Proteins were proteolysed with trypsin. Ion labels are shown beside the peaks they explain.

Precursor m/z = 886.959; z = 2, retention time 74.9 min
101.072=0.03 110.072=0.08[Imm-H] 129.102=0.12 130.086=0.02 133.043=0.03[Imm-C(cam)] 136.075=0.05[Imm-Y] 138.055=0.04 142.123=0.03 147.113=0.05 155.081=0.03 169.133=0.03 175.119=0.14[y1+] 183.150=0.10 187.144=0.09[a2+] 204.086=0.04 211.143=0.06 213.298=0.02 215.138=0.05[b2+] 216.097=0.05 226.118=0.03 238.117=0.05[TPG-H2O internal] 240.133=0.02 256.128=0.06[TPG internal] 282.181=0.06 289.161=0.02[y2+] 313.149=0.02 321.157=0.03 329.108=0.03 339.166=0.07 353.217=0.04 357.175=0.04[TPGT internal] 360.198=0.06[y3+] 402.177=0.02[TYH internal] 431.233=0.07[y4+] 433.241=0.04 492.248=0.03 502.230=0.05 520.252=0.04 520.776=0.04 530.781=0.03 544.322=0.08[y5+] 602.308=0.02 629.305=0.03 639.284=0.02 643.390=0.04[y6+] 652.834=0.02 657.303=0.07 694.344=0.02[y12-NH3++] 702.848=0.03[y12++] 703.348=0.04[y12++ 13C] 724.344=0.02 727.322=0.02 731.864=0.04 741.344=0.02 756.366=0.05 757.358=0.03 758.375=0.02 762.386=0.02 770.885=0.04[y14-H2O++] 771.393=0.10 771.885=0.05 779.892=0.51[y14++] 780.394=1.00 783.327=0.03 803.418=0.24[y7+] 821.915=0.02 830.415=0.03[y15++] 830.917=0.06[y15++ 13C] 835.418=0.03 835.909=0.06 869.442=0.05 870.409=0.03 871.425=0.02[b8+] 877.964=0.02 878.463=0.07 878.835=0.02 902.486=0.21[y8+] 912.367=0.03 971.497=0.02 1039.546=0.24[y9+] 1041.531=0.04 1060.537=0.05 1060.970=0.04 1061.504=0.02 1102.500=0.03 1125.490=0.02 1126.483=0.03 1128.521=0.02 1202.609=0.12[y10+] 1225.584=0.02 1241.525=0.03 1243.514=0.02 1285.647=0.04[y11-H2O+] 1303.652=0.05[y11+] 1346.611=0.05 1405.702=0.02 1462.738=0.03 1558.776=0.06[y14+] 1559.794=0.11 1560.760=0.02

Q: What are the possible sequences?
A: LTPGTTYHVC[+57.0215]VLAANR (firm, 99%)

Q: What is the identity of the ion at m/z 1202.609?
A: At m/z 1202.609 the ion is y10+, which denotes the last 10 residues (YHVCVLAANR), charge 1+.

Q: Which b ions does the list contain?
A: b2 and b8.

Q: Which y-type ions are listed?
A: y1, y2, y3, y4, y5, y6, y7, y8, y9, y10, y11, y12, y14 and y15.

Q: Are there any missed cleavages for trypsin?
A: Zero missed sites.